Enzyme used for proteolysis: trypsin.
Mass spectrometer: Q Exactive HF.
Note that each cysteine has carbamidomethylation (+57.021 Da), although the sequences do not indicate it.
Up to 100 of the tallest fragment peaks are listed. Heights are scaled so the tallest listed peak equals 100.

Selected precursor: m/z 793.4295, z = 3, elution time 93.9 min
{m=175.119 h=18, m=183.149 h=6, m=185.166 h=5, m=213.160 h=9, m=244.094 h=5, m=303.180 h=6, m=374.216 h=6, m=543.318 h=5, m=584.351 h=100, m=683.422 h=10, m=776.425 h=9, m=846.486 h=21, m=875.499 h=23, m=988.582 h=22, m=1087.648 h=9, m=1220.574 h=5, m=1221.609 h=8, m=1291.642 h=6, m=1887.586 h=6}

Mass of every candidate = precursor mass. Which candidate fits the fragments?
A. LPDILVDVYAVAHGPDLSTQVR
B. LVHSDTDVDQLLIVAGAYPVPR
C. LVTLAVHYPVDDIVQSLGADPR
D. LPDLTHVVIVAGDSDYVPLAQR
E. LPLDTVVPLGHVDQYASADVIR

Choice D (LPDLTHVVIVAGDSDYVPLAQR).

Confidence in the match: 99%
What each peak is: y5 584.351, b8 875.499, b9 988.582, y7 846.486, y1 175.119, y6 683.422, b10 1087.648, b7 776.425, VI internal 213.160, a2 183.149, y3 374.216, y12 1291.642, y2 303.180, y11 1220.574, VI-CO internal 185.166, AGD internal 244.094